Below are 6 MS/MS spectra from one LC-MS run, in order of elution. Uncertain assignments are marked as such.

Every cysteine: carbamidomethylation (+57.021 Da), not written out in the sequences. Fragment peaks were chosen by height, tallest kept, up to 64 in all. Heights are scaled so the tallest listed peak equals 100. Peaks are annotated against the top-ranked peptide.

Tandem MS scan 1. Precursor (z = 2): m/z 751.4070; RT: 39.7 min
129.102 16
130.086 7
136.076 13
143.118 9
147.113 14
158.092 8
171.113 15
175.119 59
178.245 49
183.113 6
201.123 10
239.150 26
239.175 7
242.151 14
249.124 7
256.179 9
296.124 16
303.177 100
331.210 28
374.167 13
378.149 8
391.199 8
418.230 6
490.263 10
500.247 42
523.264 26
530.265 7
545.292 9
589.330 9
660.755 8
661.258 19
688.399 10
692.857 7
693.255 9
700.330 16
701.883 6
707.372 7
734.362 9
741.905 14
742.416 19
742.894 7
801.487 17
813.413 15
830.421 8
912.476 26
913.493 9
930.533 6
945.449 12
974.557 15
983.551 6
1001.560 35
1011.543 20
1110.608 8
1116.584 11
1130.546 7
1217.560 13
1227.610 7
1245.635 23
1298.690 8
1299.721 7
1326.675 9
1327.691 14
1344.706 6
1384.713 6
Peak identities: 175.119 (y1), 391.199 (y3), 490.263 (y4), 589.330 (y5), 688.399 (y6), 801.487 (y7), 930.533 (y8), 1001.560 (y9), 1116.584 (y10), 1245.635 (y11), 256.179 (b2), 500.247 (b4), 700.330 (b6), 813.413 (b7), 912.476 (b8), 1011.543 (b9), 1110.608 (b10), 1326.675 (b12), 158.092 (y1-17), 374.167 (y3-17), 913.493 (y8-17), 983.551 (y9-18), 1227.610 (y11-18), 1384.713 (y12-17), 692.857 (y12-17^2), 239.150 (b2-17), 1298.690 (a12), 741.905 (precursor-18^2)
Likeliest peptide: VREDAELVVVSER isolated at M+1
Reliability: 0.99
Not ruled out: none
Mods: none

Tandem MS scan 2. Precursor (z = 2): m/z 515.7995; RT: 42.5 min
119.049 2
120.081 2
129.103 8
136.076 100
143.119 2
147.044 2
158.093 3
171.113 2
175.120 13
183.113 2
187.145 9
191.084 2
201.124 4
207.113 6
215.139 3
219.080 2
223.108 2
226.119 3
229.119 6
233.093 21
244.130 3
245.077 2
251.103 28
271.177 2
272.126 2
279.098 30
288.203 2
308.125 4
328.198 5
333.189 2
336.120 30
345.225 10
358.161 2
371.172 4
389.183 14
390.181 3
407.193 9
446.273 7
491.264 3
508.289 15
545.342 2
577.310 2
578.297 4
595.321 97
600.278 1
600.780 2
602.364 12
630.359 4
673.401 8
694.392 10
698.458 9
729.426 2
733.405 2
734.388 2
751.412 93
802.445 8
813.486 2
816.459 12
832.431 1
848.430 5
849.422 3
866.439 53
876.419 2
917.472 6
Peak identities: 175.120 (y1), 630.359 (y5), 729.426 (y6), 816.459 (y7), 215.139 (b2), 158.093 (y1-17), 187.145 (a2)
Likeliest peptide: TLSVLVENR
Reliability: 0.45
Not ruled out: none

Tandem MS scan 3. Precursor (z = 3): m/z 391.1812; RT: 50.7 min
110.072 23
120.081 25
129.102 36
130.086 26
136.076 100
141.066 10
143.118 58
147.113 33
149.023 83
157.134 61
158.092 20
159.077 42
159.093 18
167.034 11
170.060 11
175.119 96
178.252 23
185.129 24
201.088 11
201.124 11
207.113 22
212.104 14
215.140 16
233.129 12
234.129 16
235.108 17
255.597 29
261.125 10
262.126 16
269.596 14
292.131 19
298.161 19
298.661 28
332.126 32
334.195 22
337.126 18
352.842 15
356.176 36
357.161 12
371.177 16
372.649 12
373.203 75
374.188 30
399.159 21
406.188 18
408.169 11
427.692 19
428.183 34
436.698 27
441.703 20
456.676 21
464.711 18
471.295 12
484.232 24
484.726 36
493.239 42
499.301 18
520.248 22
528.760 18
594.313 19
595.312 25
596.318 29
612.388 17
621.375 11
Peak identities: 147.113 (y1), 471.295 (y4), 436.698 (y7^2), 493.239 (y8^2), 528.760 (y9^2), 352.842 (y9^3), 129.102 (y1-18), 130.086 (y1-17), 427.692 (y7-18^2), 428.183 (y7-17^2), 484.232 (y8-18^2), 484.726 (y8-17^2), 520.248 (y9-17^2), 159.077 (a2), 136.076 (immonium Y)
Likeliest peptide: DALAEYPNIK with a calcium ion in place of two protons (+37.947 Da) (unlocalised)
Reliability: 0.90
Not ruled out: none

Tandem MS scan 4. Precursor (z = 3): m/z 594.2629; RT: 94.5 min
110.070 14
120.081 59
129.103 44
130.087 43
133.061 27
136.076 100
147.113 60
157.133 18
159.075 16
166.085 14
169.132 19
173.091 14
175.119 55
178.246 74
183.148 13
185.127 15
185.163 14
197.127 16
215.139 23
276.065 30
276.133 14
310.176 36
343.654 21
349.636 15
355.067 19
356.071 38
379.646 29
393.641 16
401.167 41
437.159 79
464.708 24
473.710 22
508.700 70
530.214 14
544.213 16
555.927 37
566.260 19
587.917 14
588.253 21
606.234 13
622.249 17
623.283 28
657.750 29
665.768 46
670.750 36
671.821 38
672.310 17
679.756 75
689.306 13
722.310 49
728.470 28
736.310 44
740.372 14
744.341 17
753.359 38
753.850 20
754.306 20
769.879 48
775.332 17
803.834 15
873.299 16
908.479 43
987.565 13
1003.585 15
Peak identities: 147.113 (y1), 310.176 (y2), 740.372 (y6), 908.479 (y8), 623.283 (y11^2), 753.359 (y13^2), 276.065 (b2), 873.299 (b7), 129.103 (y1-18), 130.087 (y1-17), 588.253 (precursor-18^3), 120.081 (immonium F), 136.076 (immonium Y)
Likeliest peptide: DCFIALDPASTELYK plus a calcium ion in place of two protons (+37.947 Da), site not determined
Reliability: 0.40
Not ruled out: none

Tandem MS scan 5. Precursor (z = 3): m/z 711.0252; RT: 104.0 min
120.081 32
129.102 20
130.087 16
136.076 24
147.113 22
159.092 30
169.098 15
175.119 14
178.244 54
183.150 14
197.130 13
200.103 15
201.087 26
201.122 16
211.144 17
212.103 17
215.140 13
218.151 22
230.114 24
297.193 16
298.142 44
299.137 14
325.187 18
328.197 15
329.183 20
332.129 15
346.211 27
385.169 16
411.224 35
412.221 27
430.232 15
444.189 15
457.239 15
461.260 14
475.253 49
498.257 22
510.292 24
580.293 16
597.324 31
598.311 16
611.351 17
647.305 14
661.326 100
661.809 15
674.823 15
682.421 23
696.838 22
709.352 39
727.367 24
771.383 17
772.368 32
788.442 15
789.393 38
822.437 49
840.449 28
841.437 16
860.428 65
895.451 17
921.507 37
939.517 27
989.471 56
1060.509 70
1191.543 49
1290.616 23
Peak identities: 147.113 (y1), 218.151 (y2), 346.211 (y3), 475.253 (y4), 661.326 (y5), 789.393 (y6), 860.428 (y7), 989.471 (y8), 1060.509 (y9), 1191.543 (y10), 1290.616 (y11), 230.114 (b3), 430.232 (b5), 727.367 (b8), 840.449 (b9), 939.517 (b10), 129.102 (y1-18), 130.087 (y1-17), 201.122 (y2-17), 328.197 (y3-18), 329.183 (y3-17), 457.239 (y4-18), 771.383 (y6-18), 772.368 (y6-17), 212.103 (b3-18), 325.187 (b4-18), 412.221 (b5-18), 709.352 (b8-18), 822.437 (b9-18), 921.507 (b10-18), 169.098 (internal PA), 197.130 (internal TL-18), 200.103 (internal AQ), 201.087 (internal AE), 215.140 (internal TL), 298.142 (internal PAE), 332.129 (internal MAE), 411.224 (internal PAEI), 444.189 (internal QWE), 510.292 (internal PAEIV), 159.092 (immonium W)
Likeliest peptide: AGTLSPAEIVMAEAQWEQAK isolated at M+1
Reliability: 0.99
Not ruled out: none
Mods: none

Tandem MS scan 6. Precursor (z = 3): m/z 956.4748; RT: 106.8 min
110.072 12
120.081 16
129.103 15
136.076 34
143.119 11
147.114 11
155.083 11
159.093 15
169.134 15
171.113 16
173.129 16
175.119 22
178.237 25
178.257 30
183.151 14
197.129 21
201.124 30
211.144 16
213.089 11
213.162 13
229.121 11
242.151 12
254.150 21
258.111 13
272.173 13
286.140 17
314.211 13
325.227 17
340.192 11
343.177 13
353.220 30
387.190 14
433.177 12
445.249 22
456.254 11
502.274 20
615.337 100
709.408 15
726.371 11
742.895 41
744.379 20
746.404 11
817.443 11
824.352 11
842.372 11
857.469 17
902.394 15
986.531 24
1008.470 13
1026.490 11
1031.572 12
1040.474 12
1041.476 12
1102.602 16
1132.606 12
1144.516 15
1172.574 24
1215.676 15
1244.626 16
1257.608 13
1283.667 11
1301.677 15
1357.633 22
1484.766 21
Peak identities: 147.114 (y1), 615.337 (y5), 744.379 (y6), 857.469 (y7), 1172.574 (y10), 1357.633 (y12), 842.372 (b7), 1026.490 (b9), 129.103 (y1-18), 387.190 (y3-18), 726.371 (y6-18), 213.089 (b2-18), 433.177 (b4-18), 824.352 (b7-18), 1008.470 (b9-18), 242.151 (internal AVA), 286.140 (internal AVD), 340.192 (internal LEP), 136.076 (immonium Y)
Likeliest peptide: ETYGYEVIAVAVDVGQGEELEPLEEK isolated at M+1
Reliability: 0.90
Not ruled out: none
Mods: none

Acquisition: Source species: Moorella thermoacetica ATCC 39073. Proteomics of the Moorella thermoacetica-CdS photosynthetic biohybrid system, aiming to clarify electron transport, CO2 fixation and energy production. Experimental condition: strain: ATCC 39073. Protein digestion was performed with trypsin. Note that the data were acquired on Orbitrap Fusion Lumos with HCD fragmentation.